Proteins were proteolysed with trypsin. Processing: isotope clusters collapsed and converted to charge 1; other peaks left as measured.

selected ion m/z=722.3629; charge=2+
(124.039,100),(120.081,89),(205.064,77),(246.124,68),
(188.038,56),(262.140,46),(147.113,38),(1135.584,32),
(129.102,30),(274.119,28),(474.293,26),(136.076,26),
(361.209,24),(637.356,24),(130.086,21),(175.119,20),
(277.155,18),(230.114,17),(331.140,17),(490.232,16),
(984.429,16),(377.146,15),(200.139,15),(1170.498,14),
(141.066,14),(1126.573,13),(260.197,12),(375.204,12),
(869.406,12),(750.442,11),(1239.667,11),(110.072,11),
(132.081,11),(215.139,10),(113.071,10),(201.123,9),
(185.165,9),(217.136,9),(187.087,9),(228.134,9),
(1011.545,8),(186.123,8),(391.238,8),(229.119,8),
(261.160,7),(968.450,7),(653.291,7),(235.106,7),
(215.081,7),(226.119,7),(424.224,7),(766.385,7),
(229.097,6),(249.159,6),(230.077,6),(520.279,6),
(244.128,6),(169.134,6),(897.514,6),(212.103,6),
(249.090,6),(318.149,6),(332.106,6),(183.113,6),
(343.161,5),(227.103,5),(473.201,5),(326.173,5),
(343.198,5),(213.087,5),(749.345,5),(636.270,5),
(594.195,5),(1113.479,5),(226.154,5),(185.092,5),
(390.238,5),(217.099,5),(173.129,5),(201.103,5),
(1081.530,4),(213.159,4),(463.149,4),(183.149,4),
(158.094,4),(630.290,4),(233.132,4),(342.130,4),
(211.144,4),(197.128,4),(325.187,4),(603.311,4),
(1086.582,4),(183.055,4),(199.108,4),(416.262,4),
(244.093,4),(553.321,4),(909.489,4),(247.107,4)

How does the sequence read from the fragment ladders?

At charge 2+, a precursor m/z of 722.3629 gives a neutral mass of 1442.711 Da.

For the y series, read from the C-terminus and start from water plus a proton (19.018):
y1 147.113: +128.095 = K
y2 262.140: +115.027 = D
y3 361.209: +99.069 = V
y4 474.293: +113.084 = L/I
y5 637.356: +163.063 = Y
y6 750.442: +113.086 = L/I
y7 897.514: +147.072 = F
y8 1011.545: +114.031 = N
y9 1126.573: +115.028 = D
y10 1239.667: +113.094 = L/I
From the final y ion to the full peptide (MH+): 204.05 = maybe G + M(+15.99); order not shown

b series, read from the N-terminus, beginning at a proton (1.007):
b2 205.064: +204.057 = maybe G + M(+15.99); order not shown
b3 318.149: +113.085 = L/I

So far the sequence reads [gap 204.057]LDNFLYLVDK, with masses in place of the unread parts. Mass does not tell L from I, so L stands for either.

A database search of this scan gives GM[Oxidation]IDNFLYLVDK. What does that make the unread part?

GM[Oxidation] weighs 204.057, for the gap of 204.057.
The whole peptide comes to 1442.712 Da, against 1442.711 measured.

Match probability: 0.99
Annotated peaks: {"147.113": "y1 +K", "262.140": "y2 +D", "361.209": "y3 +V", "474.293": "y4 +L", "637.356": "y5 +Y", "750.442": "y6 +L", "897.514": "y7 +F", "1011.545": "y8 +N", "1126.573": "y9 +D", "1239.667": "y10 +I", "205.064": "b2 +GM[Oxidation]", "318.149": "b3 +I", "129.102": "y1-H2O", "130.086": "y1-NH3", "244.128": "y2-H2O", "343.198": "y3-H2O", "141.066": "b2-CH4SO", "630.290": "b6-CH4SO", "343.161": "int(IDN)", "375.204": "int(NFL)", "377.146": "int(DNF)", "390.238": "int(LYL)", "424.224": "int(FLY)", "490.232": "int(IDNF)", "120.081": "F immonium", "136.076": "Y immonium"}